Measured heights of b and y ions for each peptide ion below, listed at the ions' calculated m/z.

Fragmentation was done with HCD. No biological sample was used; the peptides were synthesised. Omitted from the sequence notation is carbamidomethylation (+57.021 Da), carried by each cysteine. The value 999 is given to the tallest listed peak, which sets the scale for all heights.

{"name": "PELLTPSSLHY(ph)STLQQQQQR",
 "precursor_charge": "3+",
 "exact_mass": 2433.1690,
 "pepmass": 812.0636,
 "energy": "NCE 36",
 "mz": [175.119, 227.103, 303.178, 340.187, 431.236, 453.271, 554.318, 559.295, 687.353, 748.836, 815.412, 848.894, 928.496, 940.936, 991.460, 1029.544, 1048.002, 1116.576, 1359.605, 1496.664, 1783.812],
 "intensity": [170, 999, 40, 579, 50, 40, 50, 100, 260, 290, 210, 40, 130, 410, 190, 160, 50, 340, 130, 120, 40],
 "ion": ["y1", "b2", "y2", "b3", "y3", "b4", "b5", "y4", "y5", "y11++", "y6", "y13++", "y7", "y15++", "y16++", "y8", "y17++", "y9", "y10", "y11", "y14"]}

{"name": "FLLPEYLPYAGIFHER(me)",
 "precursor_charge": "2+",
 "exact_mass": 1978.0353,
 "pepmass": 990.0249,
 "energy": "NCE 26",
 "mz": [261.160, 318.177, 374.244, 552.285, 602.305, 608.827, 690.359, 763.403, 772.410, 803.407, 843.447, 859.949, 876.487, 1006.510, 1103.563, 1216.647, 1379.711, 1508.753, 1605.806],
 "intensity": [270, 10, 60, 40, 40, 30, 30, 160, 90, 889, 40, 190, 130, 20, 999, 150, 70, 20, 180],
 "ion": ["b2", "y2", "b3", "y9++", "y4", "y10++", "y11++", "b6", "y6", "y13++", "y7", "y14++", "b7", "y8", "y9", "y10", "y11", "y12", "y13"]}

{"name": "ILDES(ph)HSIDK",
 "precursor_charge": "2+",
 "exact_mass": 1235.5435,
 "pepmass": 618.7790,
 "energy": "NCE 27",
 "mz": [147.113, 227.175, 262.140, 342.202, 375.224, 462.256, 471.245, 505.695, 562.237, 599.315, 766.313, 862.334, 975.418, 1010.383, 1090.445, 1123.467],
 "intensity": [240, 430, 250, 160, 50, 110, 50, 350, 999, 130, 120, 50, 40, 609, 150, 160],
 "ion": ["y1", "b2", "y2", "b3", "y3", "y4", "b4", "y8++", "y9++", "y5", "y6", "b7", "b8", "y8", "b9", "y9"]}

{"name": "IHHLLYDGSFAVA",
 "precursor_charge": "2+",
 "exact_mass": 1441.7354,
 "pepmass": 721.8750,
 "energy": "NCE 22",
 "mz": [189.123, 260.160, 518.764, 592.298, 614.377, 627.817, 677.351, 777.441, 892.468, 1036.521, 1183.589, 1254.627],
 "intensity": [90, 20, 40, 170, 20, 999, 639, 20, 20, 40, 30, 150],
 "ion": ["y2", "y3", "b9++", "b10++", "b5", "b11++", "b12++", "b6", "b7", "b9", "b10", "b11"]}

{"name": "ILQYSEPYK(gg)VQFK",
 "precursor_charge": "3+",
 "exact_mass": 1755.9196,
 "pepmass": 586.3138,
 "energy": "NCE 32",
 "mz": [147.113, 227.175, 261.158, 294.181, 355.234, 422.240, 512.285, 521.308, 620.322, 734.372, 763.446, 926.509, 1023.562, 1152.605, 1239.637, 1402.700],
 "intensity": [320, 969, 999, 240, 150, 170, 839, 350, 70, 40, 300, 200, 929, 90, 280, 140],
 "ion": ["y1", "b2", "y4++", "y2", "b3", "y3", "y7++", "y4", "y9++", "b6", "y5", "y6", "y7", "y8", "y9", "y10"]}

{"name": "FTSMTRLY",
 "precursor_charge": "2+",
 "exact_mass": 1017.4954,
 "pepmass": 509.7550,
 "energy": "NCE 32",
 "mz": [182.081, 249.123, 295.165, 451.266, 552.314, 683.354, 724.345, 770.387, 837.429, 871.434],
 "intensity": [30, 120, 10, 20, 150, 160, 20, 999, 10, 300],
 "ion": ["y1", "b2", "y2", "y3", "y4", "y5", "b6", "y6", "b7", "y7"]}